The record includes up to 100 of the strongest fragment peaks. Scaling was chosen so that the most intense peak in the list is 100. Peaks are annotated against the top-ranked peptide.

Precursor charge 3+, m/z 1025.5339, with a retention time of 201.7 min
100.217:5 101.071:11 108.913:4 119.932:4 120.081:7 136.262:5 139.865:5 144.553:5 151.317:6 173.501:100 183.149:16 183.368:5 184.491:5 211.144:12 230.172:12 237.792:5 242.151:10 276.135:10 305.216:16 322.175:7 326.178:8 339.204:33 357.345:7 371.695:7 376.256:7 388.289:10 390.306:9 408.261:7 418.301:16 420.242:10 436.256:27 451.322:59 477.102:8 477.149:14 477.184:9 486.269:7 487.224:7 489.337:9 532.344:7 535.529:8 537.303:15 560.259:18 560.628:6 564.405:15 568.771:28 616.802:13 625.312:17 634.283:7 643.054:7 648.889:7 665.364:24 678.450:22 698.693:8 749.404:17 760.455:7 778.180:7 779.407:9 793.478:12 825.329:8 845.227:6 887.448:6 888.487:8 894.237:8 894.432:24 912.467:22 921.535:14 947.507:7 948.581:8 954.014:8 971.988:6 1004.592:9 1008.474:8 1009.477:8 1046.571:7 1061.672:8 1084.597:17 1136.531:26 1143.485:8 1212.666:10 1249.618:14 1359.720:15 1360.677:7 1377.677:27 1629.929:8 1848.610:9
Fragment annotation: 451.322 is y1; 339.204 is internal LQP; 436.256 is b1; 1377.677 is b9; 1136.531 is b7; 894.432 is b5; 665.364 is b3; 678.450 is y3; 1084.597 is y6; 305.216 is whole tag; 537.303 is b2; 564.405 is y2; 1359.720 is y8; 921.535 is y5; 1249.618 is b8; 793.478 is y4; 101.071 is immonium Q; 1212.666 is y7; 779.407 is b4; 1009.477 is b6+i; 1008.474 is b6; 408.261 is a1; 486.269 is internal PIQF; 120.081 is immonium F
Leading candidate: (tmtpro)-MTQNDNQLQPIQFQYQDNIK(tmtpro) (high)
Formula: C122[13C]14H214N32[15N]4O42S | Mass error: +0.3 ppm | Explained intensity: 40% | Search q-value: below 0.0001 | From protein: Chromosome-associated kinesin KIF4 (Kif4, P33174) | Residues: 544-563 | Taxon: Mus musculus | Precursor neutral mass: 3073.580 Da | Residues the ladder does not order: P10-Q12

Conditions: Sample: Mus musculus. The peptides result from digestion with trypsin. Which instrument and fragmentation? Orbitrap Fusion and HCD.